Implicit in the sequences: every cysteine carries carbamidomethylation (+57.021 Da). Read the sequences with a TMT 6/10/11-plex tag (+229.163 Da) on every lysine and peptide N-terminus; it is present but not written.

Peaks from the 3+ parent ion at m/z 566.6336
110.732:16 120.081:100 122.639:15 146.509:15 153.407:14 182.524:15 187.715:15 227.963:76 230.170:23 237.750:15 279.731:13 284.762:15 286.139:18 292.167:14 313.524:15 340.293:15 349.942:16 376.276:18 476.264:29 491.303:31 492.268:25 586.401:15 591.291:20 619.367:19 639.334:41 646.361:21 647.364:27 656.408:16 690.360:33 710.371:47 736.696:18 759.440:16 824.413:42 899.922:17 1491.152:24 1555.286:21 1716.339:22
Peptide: DFFANLAVDAVMR (secure, 99%)
Mods: only the fixed ones
Elemental formula: C74[13C]4H121N18[15N]O21S
Calculated mass: 1696.8810 Da
Cleavages seen: 7 of 12
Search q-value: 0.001
From protein: T-complex protein 1 subunit beta (CCT2, Q9W392)
Position in protein: 177-189
Species: Drosophila melanogaster
Order taken from the database: D1-F2, L6-A7, A10-R13
Assignments: 120.081 [Imm-F], 710.371 [b4], 824.413 [b5], 639.334 [b3], 690.360 [y6], 476.264 [y4], 492.268 [b2], 230.170 [cleaved tag], 591.291 [y5], 286.139 [internal AVD]

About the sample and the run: The sample comes from Drosophila melanogaster. Experimental condition: material: embryos; time: 18-24 h after egg laying; extract: anti-HA immunoprecipitation; mixed conditions: BRWD3-HA IP and Oregon-R control IP, 3 replicates each. Proteins were subjected to digestion with trypsin. MS2 spectra: HCD, acquired on Orbitrap Fusion.